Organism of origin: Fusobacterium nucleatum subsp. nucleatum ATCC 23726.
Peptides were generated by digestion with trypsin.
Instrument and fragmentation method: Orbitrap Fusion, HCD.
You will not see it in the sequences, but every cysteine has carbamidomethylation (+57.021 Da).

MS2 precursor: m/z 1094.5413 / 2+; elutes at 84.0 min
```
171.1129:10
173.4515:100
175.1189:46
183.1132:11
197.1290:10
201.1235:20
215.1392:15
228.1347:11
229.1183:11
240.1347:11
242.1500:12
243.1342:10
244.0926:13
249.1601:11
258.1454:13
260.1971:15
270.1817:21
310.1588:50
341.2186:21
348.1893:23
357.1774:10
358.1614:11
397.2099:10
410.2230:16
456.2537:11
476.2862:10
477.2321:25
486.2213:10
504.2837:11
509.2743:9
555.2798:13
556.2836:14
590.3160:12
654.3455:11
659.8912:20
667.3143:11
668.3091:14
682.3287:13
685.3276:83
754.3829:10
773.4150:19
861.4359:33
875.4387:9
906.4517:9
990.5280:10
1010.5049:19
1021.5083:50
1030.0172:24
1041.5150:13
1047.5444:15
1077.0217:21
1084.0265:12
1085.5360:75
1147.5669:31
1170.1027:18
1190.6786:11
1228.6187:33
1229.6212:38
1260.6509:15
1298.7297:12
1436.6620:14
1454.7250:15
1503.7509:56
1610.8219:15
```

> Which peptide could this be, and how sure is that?
ELGRNDGWIHSQIGWTYR, probability 0.99

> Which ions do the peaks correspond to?
y1 (175.1189), y5 (682.3287), y8 (1010.5049), y9 (1147.5669), y10 (1260.6509), y12 (1503.7509), y17++ (1030.0172), b2 (243.1342), b4 (456.2537), b6 (685.3276), b9 (1041.5150), y7-NH3 (906.4517), y17-NH3++ (1021.5083), b6-H2O (667.3143), a2 (215.1392), precursor-H2O++ (1085.5360)

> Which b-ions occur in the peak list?
b2, b4, b6 and b9.